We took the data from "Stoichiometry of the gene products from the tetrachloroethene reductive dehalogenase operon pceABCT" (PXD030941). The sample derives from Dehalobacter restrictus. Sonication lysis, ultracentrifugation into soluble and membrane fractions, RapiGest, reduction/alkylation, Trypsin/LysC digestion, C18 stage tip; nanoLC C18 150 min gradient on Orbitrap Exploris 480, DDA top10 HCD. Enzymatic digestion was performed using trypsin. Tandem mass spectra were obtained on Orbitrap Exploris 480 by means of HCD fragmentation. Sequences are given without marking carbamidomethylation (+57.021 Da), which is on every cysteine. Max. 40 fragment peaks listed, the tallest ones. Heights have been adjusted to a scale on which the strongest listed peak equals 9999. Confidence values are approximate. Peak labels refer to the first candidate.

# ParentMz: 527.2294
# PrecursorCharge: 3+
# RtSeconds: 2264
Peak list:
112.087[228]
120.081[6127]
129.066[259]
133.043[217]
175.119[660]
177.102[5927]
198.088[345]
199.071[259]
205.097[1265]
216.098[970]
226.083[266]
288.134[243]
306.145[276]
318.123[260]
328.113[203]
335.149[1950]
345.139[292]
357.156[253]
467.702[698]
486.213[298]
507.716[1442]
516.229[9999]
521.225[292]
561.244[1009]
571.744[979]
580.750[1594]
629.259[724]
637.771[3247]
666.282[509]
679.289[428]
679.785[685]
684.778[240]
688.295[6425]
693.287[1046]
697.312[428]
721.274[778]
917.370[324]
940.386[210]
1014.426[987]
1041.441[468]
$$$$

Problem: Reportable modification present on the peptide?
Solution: No reportable modification.

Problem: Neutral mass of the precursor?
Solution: By the relation M = (m/z − 1.00728) × 3, M is 1578.666 Da.

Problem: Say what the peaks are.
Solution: 516.23 is y8^2, 688.30 is y11^2, 120.08 is immonium F, 177.10 is a2, 637.77 is y10^2, 335.15 is y2, 580.75 is y9^2, 507.72 is y8-17^2, 205.10 is b2, 561.24 is y4, 1014.43 is y8-17, 571.74 is y9-18^2, 216.10 is TN internal, 721.27 is y5, 629.26 is b6-17, 467.70 is y7^2, 679.79 is y11-17^2, 175.12 is y1, 679.29 is y11-18^2, 697.31 is PGRCPE internal, 198.09 is TN-18 internal, 917.37 is y7-17, 521.23 is p-18^3, 345.14 is TNE internal, 306.15 is b3, 318.12 is y2-17, 288.13 is b3-18, 112.09 is immonium R-17, 133.04 is immonium C(cam)

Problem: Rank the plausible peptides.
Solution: GFTNEPGRCPECR
Confidence in the match: very high, 99%

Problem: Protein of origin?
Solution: Zinc-binding protein (GQ588_05010, A0A857DFI9), residues 30 to 42; the same sequence is also encoded elsewhere (other genes: 1).

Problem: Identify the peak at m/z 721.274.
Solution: Peak at m/z 721.274, assigned y5: the last 5 residues (CPECR), charge 1+.

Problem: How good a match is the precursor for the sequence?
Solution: m/z calculated: 527.2295. Resulting error: -0.2 ppm.